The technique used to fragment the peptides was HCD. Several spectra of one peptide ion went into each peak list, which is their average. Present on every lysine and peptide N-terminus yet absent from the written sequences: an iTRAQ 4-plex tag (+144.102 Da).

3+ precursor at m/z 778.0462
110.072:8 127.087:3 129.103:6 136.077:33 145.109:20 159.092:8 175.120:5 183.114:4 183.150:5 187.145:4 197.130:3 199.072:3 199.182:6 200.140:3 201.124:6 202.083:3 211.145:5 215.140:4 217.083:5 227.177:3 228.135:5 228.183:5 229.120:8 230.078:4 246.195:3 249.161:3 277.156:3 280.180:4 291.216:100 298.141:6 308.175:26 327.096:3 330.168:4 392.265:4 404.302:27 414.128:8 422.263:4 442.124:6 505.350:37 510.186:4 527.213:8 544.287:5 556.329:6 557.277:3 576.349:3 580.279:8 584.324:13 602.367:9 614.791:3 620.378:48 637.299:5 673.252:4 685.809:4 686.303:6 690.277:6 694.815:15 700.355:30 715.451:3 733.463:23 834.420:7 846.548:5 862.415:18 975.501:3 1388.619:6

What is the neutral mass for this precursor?
Evaluating 3 × (m/z − 1.00728) gives 2331.117 Da.

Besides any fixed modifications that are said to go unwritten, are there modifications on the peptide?
Yes. Modification entry: phosphorylation on S7.

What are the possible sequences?
YIYDYLS(+79.97)DNDLIDTIK [near certain, 99%]

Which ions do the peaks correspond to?
136.077 (Imm-Y), 145.109 (intact tag), 187.145 (int(TI-CO)), 197.130 (int(TI-H2O)), 199.072 (int(DT-H2O)), 199.182 (int(LI-CO)), 201.124 (int(DL-CO)), 202.083 (int(DN-CO)), 215.140 (int(TI)), 217.083 (int(DT)), 227.177 (int(LI)), 229.120 (int(DL)), 230.078 (int(DN)), 249.161 (int(IY-CO)), 277.156 (int(IY)), 280.180 (a1), 291.216 (y1), 308.175 (b1), 330.168 (int(IDT)), 404.302 (y2), 505.350 (y3), 556.329 (a3), 584.324 (b3), 602.367 (y4-H2O), 620.378 (y4), 715.451 (y5-H2O), 733.463 (y5), 834.420 (a5), 846.548 (y6), 862.415 (b5), 975.501 (b6), 1388.619 (b10-H3PO4)